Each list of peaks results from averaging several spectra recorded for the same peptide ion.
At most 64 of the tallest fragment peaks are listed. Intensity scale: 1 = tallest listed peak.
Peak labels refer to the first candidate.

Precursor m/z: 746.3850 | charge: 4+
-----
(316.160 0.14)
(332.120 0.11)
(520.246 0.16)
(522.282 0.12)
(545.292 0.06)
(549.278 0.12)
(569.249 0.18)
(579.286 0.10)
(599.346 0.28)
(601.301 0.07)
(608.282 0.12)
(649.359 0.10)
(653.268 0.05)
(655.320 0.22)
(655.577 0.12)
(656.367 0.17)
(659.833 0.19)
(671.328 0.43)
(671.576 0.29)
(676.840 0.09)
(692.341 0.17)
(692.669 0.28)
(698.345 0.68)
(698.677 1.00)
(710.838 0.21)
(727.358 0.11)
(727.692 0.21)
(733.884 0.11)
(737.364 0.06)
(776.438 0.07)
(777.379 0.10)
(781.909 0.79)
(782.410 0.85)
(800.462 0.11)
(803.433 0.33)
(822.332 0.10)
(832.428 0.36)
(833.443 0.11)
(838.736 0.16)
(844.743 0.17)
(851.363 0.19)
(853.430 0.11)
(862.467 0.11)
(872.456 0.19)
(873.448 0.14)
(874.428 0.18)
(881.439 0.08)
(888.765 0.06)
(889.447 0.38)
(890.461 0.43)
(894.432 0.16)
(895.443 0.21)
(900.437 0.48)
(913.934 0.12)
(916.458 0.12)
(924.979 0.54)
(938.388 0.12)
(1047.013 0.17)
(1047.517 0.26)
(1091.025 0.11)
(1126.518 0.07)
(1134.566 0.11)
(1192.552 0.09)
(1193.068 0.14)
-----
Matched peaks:
316.160 int(PAF)
332.120 int(SPM[+15.9949])
520.246 int(PAFGF)
599.346 b6
656.367 b7
676.840 y11++
698.345 y18+++
698.677 y18+++ M+1
727.358 y19+++
727.692 y19+++ M+1
737.364 y6
781.909 y13++
782.410 y13++ M+1
803.433 b8
832.428 y14++
862.467 a9
872.456 b9-H2O
873.448 b9-H2O M+1
874.428 y7
889.447 y15++
890.461 b9
900.437 y24+++
916.458 y16-NH3++
924.979 y16++
1047.013 y18++
1047.517 y18++ M+1
1126.518 y9
1134.566 b11
1192.552 y21++
1193.068 y21++ M+1
Likeliest peptide: IGLPAFGFSPM[+15.9949]ANTPILLHDHNEFLSK
Confidence in the match: near certain
PTMs: oxidation on M11
Calculated monoisotopic mass: 2981.5109 Da
Share of listed intensity explained: 64%
Bonds covered: 13 of 26

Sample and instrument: Sample origin: Zea mays. Fragment ions were generated by CID.